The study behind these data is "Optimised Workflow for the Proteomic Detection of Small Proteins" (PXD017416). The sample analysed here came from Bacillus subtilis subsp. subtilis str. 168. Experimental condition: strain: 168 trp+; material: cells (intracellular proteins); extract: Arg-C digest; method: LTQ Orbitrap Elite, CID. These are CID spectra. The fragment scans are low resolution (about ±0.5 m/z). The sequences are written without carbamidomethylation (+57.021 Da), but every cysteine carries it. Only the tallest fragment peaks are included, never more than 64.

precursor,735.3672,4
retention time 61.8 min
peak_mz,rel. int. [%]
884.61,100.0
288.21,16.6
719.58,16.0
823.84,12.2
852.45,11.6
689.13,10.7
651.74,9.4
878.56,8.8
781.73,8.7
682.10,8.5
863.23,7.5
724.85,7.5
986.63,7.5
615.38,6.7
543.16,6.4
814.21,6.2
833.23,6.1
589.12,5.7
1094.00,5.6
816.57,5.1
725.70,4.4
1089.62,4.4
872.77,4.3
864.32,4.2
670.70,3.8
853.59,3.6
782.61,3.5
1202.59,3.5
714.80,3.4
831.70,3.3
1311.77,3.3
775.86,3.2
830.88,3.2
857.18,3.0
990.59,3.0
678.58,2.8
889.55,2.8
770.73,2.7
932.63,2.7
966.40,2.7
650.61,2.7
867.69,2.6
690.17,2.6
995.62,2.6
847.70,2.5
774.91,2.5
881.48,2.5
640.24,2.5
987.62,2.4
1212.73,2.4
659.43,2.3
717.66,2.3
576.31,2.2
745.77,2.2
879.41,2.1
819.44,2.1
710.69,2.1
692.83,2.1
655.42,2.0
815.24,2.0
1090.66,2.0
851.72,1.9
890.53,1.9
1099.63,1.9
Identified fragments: 288.21: y_2+ +IR, 615.38: y_5+ +PDD, 966.40: y_8+ +VDH, 689.13: y_12++, 814.21: y_14++ +HI, 651.74: y_17+++ +LIV, 1099.63: b_9+, 1212.73: b_10+ +I, 1311.77: b_11+ +V, 724.85: b_12++ +H, 781.73: b_13++ +I, 881.48: b_15++ +VT, 878.56: b_23-H2O+++ or b_23-NH3+++
Sequence: M(+15.99)TDQHLEDLIVHIVTPLVDHPDDIR at M+1 (0.80)